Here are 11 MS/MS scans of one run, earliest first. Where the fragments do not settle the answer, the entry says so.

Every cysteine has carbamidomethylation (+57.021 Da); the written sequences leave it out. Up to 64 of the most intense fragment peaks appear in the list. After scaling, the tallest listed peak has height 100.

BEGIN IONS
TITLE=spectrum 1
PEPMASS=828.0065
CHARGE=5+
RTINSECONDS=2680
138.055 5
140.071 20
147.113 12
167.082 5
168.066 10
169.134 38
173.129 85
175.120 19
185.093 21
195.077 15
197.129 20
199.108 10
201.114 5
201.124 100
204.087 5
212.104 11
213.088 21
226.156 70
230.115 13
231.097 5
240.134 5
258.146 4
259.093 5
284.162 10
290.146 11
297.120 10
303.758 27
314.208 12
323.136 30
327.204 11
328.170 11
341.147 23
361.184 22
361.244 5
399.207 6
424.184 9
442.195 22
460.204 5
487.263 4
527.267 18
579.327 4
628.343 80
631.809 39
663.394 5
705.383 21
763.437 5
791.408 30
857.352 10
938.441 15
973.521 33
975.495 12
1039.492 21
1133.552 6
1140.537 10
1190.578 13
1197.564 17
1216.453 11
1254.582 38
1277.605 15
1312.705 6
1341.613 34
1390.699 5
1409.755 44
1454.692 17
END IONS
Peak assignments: 147.113 -> y1+, 361.244 -> y3+, 973.521 -> y8+, 487.263 -> y8++, 1312.705 -> y11+, 1409.755 -> y12+, 705.383 -> y12++, 579.327 -> y15+++, 231.097 -> b2+, 460.204 -> b4+, 213.088 -> b2-H2O+, 341.147 -> b3-H2O+, 442.195 -> b4-H2O+
Putative peptide: ETQTPVMAQPKEDEEEEDDVVTPKPPIEPEEEKTLK selected as M+1
Reliability: tentative, 60%
Runners-up: something else - tentative, 40%

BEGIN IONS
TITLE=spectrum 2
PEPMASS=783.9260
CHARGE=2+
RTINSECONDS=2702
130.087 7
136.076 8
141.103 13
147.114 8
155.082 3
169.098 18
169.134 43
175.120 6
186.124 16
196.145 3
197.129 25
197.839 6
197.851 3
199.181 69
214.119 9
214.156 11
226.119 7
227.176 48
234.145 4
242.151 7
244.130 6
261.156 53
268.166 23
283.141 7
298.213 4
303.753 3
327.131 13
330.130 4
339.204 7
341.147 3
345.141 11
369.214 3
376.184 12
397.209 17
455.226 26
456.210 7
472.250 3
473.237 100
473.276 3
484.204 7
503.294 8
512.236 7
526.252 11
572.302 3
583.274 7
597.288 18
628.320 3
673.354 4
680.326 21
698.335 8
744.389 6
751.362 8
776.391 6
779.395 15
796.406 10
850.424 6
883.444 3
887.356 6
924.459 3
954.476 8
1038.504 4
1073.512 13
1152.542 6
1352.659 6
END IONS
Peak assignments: 147.114 -> y1+, 261.156 -> y2+, 376.184 -> y3+, 473.237 -> y4+, 572.302 -> y5+, 673.354 -> y6+, 744.389 -> y7+, 1073.512 -> y10+, 227.176 -> b2+, 298.213 -> b3+, 130.087 -> y1-NH3+, 244.130 -> y2-NH3+, 455.226 -> y4-H2O+, 456.210 -> y4-NH3+, 199.181 -> a2+, 141.103 -> internal AP-CO, 169.098 -> internal AP, 169.134 -> internal PV-CO, 197.129 -> internal PV, 268.166 -> internal APV, 327.131 -> internal PN[+0.9840]N, 330.130 -> internal AEE, 339.204 -> internal APVA, 369.214 -> internal ATVP, 397.209 -> internal PVAE, 526.252 -> internal PVAEE, 597.288 -> internal PVAEEA
Putative peptide: LIAPVAEEATVPN[+0.9840]NK
Reliability: fairly confident, 95%

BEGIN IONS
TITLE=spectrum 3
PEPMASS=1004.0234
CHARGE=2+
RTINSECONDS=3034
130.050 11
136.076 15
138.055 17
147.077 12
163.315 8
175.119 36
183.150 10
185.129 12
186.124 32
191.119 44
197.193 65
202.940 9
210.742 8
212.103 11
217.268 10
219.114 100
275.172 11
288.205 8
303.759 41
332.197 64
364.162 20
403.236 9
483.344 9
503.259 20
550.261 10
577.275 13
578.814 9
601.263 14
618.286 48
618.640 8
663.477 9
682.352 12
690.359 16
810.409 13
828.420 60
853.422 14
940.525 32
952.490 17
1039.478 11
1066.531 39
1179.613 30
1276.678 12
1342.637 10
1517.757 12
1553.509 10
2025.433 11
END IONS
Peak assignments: 147.077 -> y1+, 275.172 -> y2+, 503.259 -> y5+, 618.286 -> y6+, 828.420 -> y8+, 219.114 -> b2+, 332.197 -> b3+, 403.236 -> b4+, 853.422 -> b8+, 952.490 -> b9+, 1066.531 -> b10+, 1179.613 -> b11+, 1276.678 -> b12+, 130.050 -> y1-NH3+, 601.263 -> y6-NH3+, 191.119 -> a2+, 185.129 -> internal LA, 186.124 -> internal GK, 364.162 -> internal PEH, 577.275 -> internal PEHVN, 690.359 -> internal PEHVNL
Putative peptide: AFLASPEHVNLPIN[+0.9840]GNGKQ
Reliability: tentative, 60%
Runners-up: AFLASPEHVNLPINGN[+0.9840]GKQ - doubtful, 25%; something else - doubtful, 15%
Same sequence; the site is what is uncertain.

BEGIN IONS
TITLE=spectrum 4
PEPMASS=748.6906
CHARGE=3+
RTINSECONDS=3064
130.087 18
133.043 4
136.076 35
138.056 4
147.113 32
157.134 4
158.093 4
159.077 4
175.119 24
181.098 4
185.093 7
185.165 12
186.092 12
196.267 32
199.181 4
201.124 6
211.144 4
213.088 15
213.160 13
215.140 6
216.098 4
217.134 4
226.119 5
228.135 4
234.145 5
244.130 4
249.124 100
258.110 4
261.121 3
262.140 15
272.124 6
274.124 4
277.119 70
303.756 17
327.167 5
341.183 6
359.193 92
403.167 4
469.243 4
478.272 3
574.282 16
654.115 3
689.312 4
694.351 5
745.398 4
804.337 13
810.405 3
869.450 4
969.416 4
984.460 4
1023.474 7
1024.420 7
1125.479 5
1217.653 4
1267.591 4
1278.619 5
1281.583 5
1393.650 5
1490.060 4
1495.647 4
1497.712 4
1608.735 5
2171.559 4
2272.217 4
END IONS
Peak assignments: 147.113 -> y1+, 262.140 -> y2+, 359.193 -> y3+, 244.130 -> y4++, 574.282 -> y5+, 689.312 -> y6+, 804.337 -> y7+, 1024.420 -> y9+, 1125.479 -> y10+, 277.119 -> b2+, 130.087 -> y1-NH3+, 341.183 -> y3-H2O+, 469.243 -> y4-H2O+, 249.124 -> a2+, 159.077 -> internal TG, 185.093 -> internal PD-CO, 201.124 -> internal IS, 213.088 -> internal PD, 215.140 -> internal LT, 216.098 -> internal SQ, 226.119 -> internal QP, 136.076 -> imm(Y)
Putative peptide: FEISGVRDLTTGYDDSQPDK selected as M+1
Reliability: confident, 99%

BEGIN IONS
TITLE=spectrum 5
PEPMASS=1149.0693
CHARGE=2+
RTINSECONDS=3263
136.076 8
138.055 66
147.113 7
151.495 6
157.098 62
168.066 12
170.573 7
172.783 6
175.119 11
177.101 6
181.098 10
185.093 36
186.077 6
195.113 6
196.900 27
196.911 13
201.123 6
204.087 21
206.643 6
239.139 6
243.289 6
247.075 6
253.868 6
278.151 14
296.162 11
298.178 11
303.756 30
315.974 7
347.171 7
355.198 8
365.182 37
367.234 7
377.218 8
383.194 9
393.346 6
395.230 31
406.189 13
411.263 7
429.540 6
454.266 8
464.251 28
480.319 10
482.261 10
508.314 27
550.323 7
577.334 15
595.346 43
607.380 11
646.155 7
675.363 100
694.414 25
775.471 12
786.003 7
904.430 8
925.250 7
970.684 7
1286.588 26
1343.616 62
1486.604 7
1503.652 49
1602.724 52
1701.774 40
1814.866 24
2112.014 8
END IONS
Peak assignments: 175.119 -> y1+, 406.189 -> y3+, 675.363 -> y6+, 904.430 -> y9+, 1286.588 -> y13+, 1343.616 -> y14+, 1503.652 -> y15+, 1602.724 -> y16+, 1701.774 -> y17+, 1814.866 -> y18+, 185.093 -> b2+, 383.194 -> b4+, 482.261 -> b5+, 595.346 -> b6+, 694.414 -> b7+, 1486.604 -> y15-NH3+, 365.182 -> b4-H2O+, 464.251 -> b5-H2O+, 577.334 -> b6-H2O+, 775.471 -> b8-H2O+, 157.098 -> a2+, 355.198 -> a4+, 454.266 -> a5+, 195.113 -> internal PP, 201.123 -> internal TV, 278.151 -> internal PPT-H2O, 296.162 -> internal PPT, 298.178 -> internal PTV, 395.230 -> internal PPTV, 411.263 -> internal PTVL, 508.314 -> internal PPTVL, 607.380 -> internal PPTVLV
Putative peptide: SPPTVLVVCGPGNNGGDGLVCAR selected as M+1
Reliability: confident, 99%

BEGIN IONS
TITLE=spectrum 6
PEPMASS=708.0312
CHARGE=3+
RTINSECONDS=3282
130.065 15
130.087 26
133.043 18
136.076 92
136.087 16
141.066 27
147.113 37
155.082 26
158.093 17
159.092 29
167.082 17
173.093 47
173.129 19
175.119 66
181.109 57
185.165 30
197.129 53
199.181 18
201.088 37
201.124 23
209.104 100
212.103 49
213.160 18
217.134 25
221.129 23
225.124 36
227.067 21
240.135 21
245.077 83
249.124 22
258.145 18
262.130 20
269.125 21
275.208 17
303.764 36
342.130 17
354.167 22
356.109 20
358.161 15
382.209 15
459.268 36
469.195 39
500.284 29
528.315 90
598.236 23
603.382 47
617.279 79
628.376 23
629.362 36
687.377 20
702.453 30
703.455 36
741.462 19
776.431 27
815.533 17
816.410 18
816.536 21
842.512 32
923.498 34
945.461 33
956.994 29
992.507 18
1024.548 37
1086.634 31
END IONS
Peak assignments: 175.119 -> y1+, 459.268 -> y5+, 687.377 -> y7+, 816.410 -> y8+, 945.461 -> y9+, 956.994 -> y18++, 992.507 -> y19++, 209.104 -> b2+, 158.093 -> y1-NH3+, 262.130 -> b3-H2O+, 181.109 -> a2+
Putative peptide: HAAEVARDNLVEEVEGVAGR selected as M+1
Reliability: fairly confident, 90%

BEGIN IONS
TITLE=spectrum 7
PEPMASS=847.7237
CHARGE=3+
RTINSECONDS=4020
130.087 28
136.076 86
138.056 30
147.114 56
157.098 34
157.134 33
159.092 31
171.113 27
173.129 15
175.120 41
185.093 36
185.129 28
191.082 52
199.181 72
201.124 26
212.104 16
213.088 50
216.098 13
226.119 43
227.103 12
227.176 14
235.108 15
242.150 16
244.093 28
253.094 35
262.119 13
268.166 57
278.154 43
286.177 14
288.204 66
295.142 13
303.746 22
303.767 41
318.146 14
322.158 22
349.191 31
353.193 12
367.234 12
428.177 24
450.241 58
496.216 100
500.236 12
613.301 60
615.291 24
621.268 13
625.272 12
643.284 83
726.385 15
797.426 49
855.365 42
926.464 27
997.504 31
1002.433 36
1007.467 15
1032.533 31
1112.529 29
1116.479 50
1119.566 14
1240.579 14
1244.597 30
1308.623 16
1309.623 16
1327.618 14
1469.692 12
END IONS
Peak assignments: 147.114 -> y1+, 278.154 -> y2+, 349.191 -> y3+, 450.241 -> y4+, 613.301 -> y5+, 726.385 -> y6+, 797.426 -> y7+, 926.464 -> y8+, 997.504 -> y9+, 1112.529 -> y10+, 1240.579 -> y11+, 1327.618 -> y12+, 496.216 -> b5+, 643.284 -> b6+, 855.365 -> b8+, 1002.433 -> b9+, 1116.479 -> b10+, 130.087 -> y1-NH3+, 1309.623 -> y12-H2O+, 226.119 -> b3-H2O+, 625.272 -> b6-H2O+, 615.291 -> a6+, 157.098 -> internal PS-CO, 157.134 -> internal AL-CO, 185.093 -> internal PS, 185.129 -> internal AL, 212.104 -> internal NP, 213.088 -> internal PD, 216.098 -> internal SQ, 244.093 -> internal QD, 253.094 -> internal HD, 262.119 -> internal FN, 428.177 -> internal PSQD, 136.076 -> imm(Y)
Putative peptide: GSVHDFPDFNPSQDAEALYTAMK selected as M+1
Reliability: confident, 99%

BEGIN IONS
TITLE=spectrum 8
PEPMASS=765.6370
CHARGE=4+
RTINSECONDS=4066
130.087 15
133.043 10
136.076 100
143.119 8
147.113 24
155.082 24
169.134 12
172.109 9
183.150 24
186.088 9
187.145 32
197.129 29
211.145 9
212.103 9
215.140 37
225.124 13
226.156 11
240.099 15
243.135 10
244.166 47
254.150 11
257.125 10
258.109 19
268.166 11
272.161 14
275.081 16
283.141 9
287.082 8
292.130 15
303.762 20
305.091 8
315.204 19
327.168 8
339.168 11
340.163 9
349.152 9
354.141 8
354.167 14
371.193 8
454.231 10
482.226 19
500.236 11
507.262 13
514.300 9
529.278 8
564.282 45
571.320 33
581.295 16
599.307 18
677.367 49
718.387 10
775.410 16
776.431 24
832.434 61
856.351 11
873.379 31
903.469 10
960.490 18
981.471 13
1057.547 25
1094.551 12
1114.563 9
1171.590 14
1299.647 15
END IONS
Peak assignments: 147.113 -> y1+, 244.166 -> y2+, 315.204 -> y3+, 514.300 -> y5+, 571.320 -> y6+, 718.387 -> y7+, 775.410 -> y8+, 832.434 -> y9+, 903.469 -> y10+, 960.490 -> y11+, 1057.547 -> y12+, 529.278 -> y12++, 1114.563 -> y13+, 1171.590 -> y14+, 1299.647 -> y16+, 243.135 -> b2+, 500.236 -> b4+, 599.307 -> b5+, 873.379 -> b7+, 130.087 -> y1-NH3+, 226.156 -> y2-H2O+, 225.124 -> b2-H2O+, 354.167 -> b3-H2O+, 482.226 -> b4-H2O+, 581.295 -> b5-H2O+, 856.351 -> b7-NH3+, 215.140 -> a2+, 155.082 -> internal GP, 183.150 -> internal PI-CO, 186.088 -> internal QG, 211.145 -> internal PI, 212.103 -> internal NP, 240.099 -> internal EQ-H2O, 254.150 -> internal ITG-H2O, 257.125 -> internal QGA, 258.109 -> internal EQ, 272.161 -> internal ITG, 275.081 -> internal CN, 283.141 -> internal AGGP, 292.130 -> internal YQ, 340.163 -> internal PGAGG, 349.152 -> internal YQG, 371.193 -> internal LEQ, 133.043 -> imm(C(cam)), 136.076 -> imm(Y)
Putative peptide: ELEQVCNPIITGLYQGAGGPGAGGFGAQAPK selected as M+2
Reliability: confident, 98%

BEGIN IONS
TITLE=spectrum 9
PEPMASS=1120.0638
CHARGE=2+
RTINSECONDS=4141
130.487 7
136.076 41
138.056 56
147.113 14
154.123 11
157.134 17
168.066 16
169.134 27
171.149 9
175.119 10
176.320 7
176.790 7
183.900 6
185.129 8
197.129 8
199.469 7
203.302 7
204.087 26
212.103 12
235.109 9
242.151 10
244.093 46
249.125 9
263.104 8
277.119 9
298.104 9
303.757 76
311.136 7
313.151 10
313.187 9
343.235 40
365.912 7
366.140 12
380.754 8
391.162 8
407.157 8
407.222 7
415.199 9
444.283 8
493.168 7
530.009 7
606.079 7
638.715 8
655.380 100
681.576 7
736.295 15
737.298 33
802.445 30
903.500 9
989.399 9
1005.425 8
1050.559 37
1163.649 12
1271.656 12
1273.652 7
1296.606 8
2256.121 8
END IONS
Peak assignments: 147.113 -> y1+, 343.235 -> y3+, 444.283 -> y4+, 655.380 -> y6+, 802.445 -> y7+, 903.500 -> y8+, 1050.559 -> y9+, 1163.649 -> y10+, 185.129 -> b2+, 313.187 -> b3+, 157.134 -> a2+, 313.151 -> internal PNT, 391.162 -> internal QDF
Putative peptide: ALQDFEEGNAIFTFPNTPVK selected as M+1
Reliability: fairly confident, 95%

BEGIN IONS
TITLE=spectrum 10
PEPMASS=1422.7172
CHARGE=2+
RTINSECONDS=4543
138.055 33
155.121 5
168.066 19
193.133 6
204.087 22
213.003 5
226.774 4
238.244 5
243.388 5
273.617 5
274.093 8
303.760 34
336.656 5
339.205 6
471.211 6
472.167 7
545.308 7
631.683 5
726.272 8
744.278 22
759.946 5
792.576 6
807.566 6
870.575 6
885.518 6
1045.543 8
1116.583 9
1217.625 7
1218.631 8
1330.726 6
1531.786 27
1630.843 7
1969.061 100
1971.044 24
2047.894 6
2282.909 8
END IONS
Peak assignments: 545.308 -> y5+, 885.518 -> y8+, 1045.543 -> y9+, 1116.583 -> y10+, 1217.625 -> y11+, 1330.726 -> y12+, 1531.786 -> y14+, 1630.843 -> y15+, 1969.061 -> y18+, 472.167 -> b5-H2O+, 744.278 -> b8-H2O+, 339.205 -> internal IPQ, 1218.631 -> y11+ M+1
Putative peptide: EGTDSSQGIPQLVSNITACQVIAEAVR selected as M+1
Reliability: fairly confident, 90%

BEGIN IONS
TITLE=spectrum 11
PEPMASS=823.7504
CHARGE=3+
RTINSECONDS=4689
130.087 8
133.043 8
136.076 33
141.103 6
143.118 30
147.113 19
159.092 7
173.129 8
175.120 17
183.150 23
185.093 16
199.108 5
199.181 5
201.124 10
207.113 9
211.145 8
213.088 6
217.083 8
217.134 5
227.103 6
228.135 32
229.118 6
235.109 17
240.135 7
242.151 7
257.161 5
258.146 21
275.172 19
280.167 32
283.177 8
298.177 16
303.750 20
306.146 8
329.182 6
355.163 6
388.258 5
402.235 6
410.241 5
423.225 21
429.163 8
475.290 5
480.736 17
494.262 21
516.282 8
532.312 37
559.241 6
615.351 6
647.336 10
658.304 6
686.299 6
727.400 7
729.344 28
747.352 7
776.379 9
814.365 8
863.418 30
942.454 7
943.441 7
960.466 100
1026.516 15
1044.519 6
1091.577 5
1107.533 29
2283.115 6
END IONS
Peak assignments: 147.113 -> y1+, 275.172 -> y2+, 388.258 -> y3+, 475.290 -> y4+, 532.312 -> y5+, 647.336 -> y6+, 776.379 -> y7+, 863.418 -> y8+, 960.466 -> y9+, 480.736 -> y9++, 1107.533 -> y10+, 228.135 -> b3+, 747.352 -> b8+, 1044.519 -> b11+, 130.087 -> y1-NH3+, 257.161 -> y2-H2O+, 258.146 -> y2-NH3+, 942.454 -> y9-H2O+, 943.441 -> y9-NH3+, 729.344 -> b8-H2O+, 1026.516 -> b11-H2O+, 143.118 -> a2+, 173.129 -> internal TV-CO, 183.150 -> internal PI-CO, 185.093 -> internal PS, 201.124 -> internal TV, 207.113 -> internal SF-CO, 211.145 -> internal PI, 217.083 -> internal SE, 235.109 -> internal SF, 242.151 -> internal LQ, 280.167 -> internal TVP-H2O, 298.177 -> internal TVP, 306.146 -> internal SFA, 329.182 -> internal SLQ, 429.163 -> internal PSED, 516.282 -> internal PISFA, 615.351 -> internal PISFAV
Putative peptide: GIGMGMTVPISFAVFPSEDGSLQK selected as M+1
Reliability: confident, 99%

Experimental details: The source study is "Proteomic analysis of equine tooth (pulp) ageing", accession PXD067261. Source species: Equus caballus. The sample: material: dental pulp of cheek tooth; extract: guanidine hydrochloride extract. Proteolytic enzyme: trypsin. Mass spectrometer: Q Exactive HF.